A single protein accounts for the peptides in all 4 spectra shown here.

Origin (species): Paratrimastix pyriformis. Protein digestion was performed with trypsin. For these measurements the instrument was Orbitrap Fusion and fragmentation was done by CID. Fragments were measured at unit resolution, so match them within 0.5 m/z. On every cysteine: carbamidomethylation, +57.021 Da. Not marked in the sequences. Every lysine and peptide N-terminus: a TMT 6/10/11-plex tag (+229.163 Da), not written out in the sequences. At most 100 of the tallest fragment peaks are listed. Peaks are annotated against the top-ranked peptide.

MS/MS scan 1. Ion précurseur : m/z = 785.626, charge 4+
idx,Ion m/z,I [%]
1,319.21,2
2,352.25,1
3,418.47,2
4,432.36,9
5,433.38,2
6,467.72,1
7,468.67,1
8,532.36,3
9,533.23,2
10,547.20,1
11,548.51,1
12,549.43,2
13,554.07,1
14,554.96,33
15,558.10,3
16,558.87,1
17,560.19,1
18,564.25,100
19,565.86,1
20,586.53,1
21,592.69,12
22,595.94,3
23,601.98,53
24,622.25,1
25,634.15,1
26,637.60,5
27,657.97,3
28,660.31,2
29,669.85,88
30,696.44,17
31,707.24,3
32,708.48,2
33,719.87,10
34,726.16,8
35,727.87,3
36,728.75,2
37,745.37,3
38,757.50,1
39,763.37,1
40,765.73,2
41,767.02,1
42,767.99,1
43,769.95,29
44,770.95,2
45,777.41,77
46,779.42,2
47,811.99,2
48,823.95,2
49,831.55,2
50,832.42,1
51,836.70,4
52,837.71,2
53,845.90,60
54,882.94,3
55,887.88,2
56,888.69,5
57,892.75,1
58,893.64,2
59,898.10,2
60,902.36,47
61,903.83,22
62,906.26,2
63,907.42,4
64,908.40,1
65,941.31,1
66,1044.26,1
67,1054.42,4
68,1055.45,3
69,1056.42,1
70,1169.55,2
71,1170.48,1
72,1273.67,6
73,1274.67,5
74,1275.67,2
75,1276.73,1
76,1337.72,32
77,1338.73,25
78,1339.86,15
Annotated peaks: 432.36 y4, 707.24 y6, 907.42 y8, 1054.42 y9, 1337.72 y12, 532.36 b8^2, 669.85 b10^2, 719.87 b11^2, 845.90 b13^2, 564.25 b13^3, 902.36 b14^2, 696.44 b17^3, 903.83 b22^3, 433.38 y4 iso1, 908.40 y8 iso1, 1055.45 y9 iso1
Peptide call: RVPGPVVECDVDHIPADM(+15.99)EACDIGSR (confident)

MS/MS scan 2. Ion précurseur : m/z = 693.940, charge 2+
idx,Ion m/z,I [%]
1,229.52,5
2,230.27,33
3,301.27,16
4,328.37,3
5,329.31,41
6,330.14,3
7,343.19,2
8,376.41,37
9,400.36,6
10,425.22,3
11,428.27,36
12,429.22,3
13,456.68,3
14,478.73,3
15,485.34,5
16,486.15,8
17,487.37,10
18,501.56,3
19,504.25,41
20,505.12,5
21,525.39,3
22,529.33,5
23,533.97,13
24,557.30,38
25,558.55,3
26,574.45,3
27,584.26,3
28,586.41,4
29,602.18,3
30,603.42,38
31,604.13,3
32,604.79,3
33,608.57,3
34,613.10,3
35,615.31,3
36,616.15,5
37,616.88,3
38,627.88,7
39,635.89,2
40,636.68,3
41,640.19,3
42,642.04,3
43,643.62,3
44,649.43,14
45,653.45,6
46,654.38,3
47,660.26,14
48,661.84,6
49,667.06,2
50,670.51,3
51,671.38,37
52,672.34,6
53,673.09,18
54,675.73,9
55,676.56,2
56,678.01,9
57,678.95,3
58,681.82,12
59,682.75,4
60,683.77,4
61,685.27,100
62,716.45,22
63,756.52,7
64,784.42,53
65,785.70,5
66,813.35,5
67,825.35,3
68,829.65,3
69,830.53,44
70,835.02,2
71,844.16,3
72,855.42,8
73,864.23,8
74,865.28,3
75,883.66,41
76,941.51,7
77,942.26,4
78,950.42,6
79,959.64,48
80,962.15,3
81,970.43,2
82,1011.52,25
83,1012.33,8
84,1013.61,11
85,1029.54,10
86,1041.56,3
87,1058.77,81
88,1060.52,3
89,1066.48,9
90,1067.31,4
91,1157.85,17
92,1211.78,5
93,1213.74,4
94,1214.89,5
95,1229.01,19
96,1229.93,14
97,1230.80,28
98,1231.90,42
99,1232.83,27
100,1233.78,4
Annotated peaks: 376.41 y1, 504.25 y2, 603.42 y3, 716.45 y4, 830.53 y5, 959.64 y6, 1058.77 y7, 329.31 b1, 428.27 b2, 557.30 b3, 671.38 b4, 784.42 b5, 883.66 b6, 1011.52 b7, 487.37 y2-NH3, 586.41 y3-NH3, 941.51 y6-H2O, 1041.56 y7-NH3, 653.45 b4-H2O, 301.27 a1, 400.36 a2, 529.33 a3, 685.27 p-H2O^2, 429.22 b2 iso1, 505.12 y2 iso1, 672.34 b4 iso1, 1012.33 b7 iso1
Peptide call: VVENLVQK (confident)

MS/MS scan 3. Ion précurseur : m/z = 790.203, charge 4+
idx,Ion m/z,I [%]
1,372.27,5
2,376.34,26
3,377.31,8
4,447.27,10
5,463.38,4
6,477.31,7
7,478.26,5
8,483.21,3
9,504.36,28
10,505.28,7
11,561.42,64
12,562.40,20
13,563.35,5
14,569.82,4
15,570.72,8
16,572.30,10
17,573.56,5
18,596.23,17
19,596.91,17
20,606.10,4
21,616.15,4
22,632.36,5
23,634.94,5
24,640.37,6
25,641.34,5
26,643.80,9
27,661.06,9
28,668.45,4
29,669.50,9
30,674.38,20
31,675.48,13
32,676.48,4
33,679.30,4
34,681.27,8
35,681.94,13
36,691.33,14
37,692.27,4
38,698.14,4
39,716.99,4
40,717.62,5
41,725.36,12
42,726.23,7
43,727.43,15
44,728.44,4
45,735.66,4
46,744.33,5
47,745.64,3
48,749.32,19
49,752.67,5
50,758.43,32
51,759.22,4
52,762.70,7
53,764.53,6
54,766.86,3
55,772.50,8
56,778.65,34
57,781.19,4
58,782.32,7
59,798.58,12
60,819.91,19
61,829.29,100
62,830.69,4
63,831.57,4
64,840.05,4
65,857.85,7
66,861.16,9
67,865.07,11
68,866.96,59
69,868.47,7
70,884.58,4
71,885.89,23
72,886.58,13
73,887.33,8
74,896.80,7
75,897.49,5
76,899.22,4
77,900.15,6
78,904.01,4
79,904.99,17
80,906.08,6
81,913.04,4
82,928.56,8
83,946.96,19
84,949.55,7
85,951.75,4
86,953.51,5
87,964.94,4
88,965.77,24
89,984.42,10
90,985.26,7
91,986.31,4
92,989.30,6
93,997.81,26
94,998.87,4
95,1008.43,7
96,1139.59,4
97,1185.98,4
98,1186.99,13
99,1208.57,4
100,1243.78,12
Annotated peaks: 376.34 y1, 447.27 y2, 504.36 y3, 561.42 y4, 674.38 y5, 886.58 y7, 984.42 y17^2, 798.58 b12^2, 643.80 b15^3, 758.43 b18^3, 829.29 b20^3, 866.96 b21^3, 725.36 b4-H2O or b17^3, 377.31 y1 iso1, 505.28 y3 iso1, 562.40 y4 iso1
Peptide call: RELDYLGDAVYAPVHPFVVILGGAK (confident)

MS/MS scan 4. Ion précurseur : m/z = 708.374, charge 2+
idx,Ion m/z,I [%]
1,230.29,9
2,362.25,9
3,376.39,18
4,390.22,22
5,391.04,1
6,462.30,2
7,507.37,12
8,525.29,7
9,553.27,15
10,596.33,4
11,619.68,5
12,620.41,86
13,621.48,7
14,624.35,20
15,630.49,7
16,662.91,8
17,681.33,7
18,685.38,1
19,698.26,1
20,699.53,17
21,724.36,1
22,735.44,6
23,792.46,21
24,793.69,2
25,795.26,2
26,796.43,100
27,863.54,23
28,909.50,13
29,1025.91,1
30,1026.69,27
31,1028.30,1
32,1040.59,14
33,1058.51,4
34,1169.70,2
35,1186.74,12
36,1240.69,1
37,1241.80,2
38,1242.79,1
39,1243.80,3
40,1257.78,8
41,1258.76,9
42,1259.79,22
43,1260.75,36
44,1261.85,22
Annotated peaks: 376.39 y1, 507.37 y2, 620.41 y3, 735.44 y4, 792.46 y5, 863.54 y6, 1026.69 y7, 390.22 b1, 553.27 b2, 624.35 b3, 681.33 b4, 796.43 b5, 909.50 b6, 1040.59 b7, 362.25 a1, 525.29 a2, 596.33 a3, 699.53 p-H2O^2, 391.04 b1 iso1, 621.48 y3 iso1
Peptide call: CYAGDLMK (confident)

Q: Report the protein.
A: Phosphoglycerate kinase (PGK, A0SNX2).

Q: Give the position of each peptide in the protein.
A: CYAGDLMK (167-174), RELDYLGDAVYAPVHPFVVILGGAK (175-199), VVENLVQK (206-213), RVPGPVVECDVDHIPADMEACDIGSR (277-302).

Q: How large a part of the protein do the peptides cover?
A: They account for 67 of the protein's 401 residues (17%).